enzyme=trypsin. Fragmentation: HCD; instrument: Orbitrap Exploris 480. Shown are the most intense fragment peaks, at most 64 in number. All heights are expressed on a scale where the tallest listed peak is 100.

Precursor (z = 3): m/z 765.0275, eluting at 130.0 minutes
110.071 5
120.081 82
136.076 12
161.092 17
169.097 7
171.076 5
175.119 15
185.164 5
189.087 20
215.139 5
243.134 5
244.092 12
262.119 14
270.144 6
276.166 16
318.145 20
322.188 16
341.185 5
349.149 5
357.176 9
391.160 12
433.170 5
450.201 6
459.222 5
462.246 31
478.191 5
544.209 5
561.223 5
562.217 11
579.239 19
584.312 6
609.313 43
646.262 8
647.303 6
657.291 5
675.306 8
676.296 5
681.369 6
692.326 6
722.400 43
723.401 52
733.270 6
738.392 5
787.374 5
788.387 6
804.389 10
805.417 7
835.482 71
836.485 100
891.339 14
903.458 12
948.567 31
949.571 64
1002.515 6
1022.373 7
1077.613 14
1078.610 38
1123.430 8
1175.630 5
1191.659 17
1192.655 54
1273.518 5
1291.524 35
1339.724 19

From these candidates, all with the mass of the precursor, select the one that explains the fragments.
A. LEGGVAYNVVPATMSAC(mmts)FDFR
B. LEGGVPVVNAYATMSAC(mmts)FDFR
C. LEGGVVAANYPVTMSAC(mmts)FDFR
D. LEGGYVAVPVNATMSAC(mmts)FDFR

The answer is LEGGVAYNVVPATMSAC(mmts)FDFR, option A.

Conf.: 90%
Explained peaks:
120.081 F immonium
136.076 Y immonium
175.119 y1
215.139 a2
243.134 b2
244.092 EGG internal
270.144 PAT internal
322.188 y2
349.149 AYN internal
357.176 b4
391.160 ATMS internal
562.217 y9²⁺
646.262 y11²⁺
733.270 y5
787.374 b8-NH3
804.389 b8
891.339 y7
903.458 b9
1002.515 b10
1022.373 y8
1123.430 y9
1273.518 y11-H2O
1291.524 y11
Further peaks fit a co-eluting peptide: TSFNEILLFWTR (2+), giving b2 189.087, y2 276.166, y3 462.246, b5 579.239, y4 609.313, b6 692.326, y5 722.400, y6 835.482, y7 948.567